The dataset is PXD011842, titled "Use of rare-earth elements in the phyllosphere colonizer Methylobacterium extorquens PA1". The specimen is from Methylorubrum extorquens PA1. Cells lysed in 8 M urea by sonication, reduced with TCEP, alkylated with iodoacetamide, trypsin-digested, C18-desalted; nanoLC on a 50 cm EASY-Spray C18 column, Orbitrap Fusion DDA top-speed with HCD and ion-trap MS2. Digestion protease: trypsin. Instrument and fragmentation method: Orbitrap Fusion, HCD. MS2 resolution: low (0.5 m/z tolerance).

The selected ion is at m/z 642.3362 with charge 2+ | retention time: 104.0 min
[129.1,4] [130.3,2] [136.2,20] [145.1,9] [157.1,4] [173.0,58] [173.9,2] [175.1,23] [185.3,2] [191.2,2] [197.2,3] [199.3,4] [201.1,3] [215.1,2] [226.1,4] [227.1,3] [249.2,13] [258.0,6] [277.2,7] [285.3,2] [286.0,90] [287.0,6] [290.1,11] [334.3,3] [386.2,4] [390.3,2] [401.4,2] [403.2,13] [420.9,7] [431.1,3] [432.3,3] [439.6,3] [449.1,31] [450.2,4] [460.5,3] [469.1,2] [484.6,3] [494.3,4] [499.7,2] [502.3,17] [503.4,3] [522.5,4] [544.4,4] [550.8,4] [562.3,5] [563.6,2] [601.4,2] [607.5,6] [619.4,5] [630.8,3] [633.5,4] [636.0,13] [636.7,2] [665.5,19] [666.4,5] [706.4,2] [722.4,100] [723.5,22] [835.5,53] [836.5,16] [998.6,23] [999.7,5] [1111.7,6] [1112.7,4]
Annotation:
m/z 175.1: y1 +R
m/z 290.1: y2 +D
m/z 403.2: y3 +L
m/z 502.3: y4 +V
m/z 665.5: y5 +Y
m/z 722.4: y6 +G
m/z 835.5: y7 +L
m/z 998.6: y8 +Y
m/z 1111.7: y9 +L
m/z 173.0: b1 +(carb)-E
m/z 286.0: b2 +L
m/z 449.1: b3 +Y
m/z 562.3: b4 +L
m/z 619.4: b5 +G
m/z 157.1: y1-H2O
m/z 386.2: y3-NH3
m/z 431.1: b3-H2O
m/z 544.4: b4-H2O
m/z 601.4: b5-H2O
m/z 145.1: a1
m/z 633.5: p-H2O(2+)
m/z 136.2: imm Y
m/z 450.2: b3 isotope
m/z 503.4: y4 isotope
m/z 666.4: y5 isotope
m/z 723.5: y6 isotope
m/z 836.5: y7 isotope
m/z 999.7: y8 isotope
m/z 1112.7: y9 isotope
Call: (carb)-ELYLGYVLDR
Probability correct: 90%
PTMs: carbamylation on the N-terminus; Molecular formula: C59H90N14O18; Mass error: +1.6 ppm; Bonds covered: 9 of 9; Organism: Methylorubrum extorquens; Neutral mass: 1282.658 Da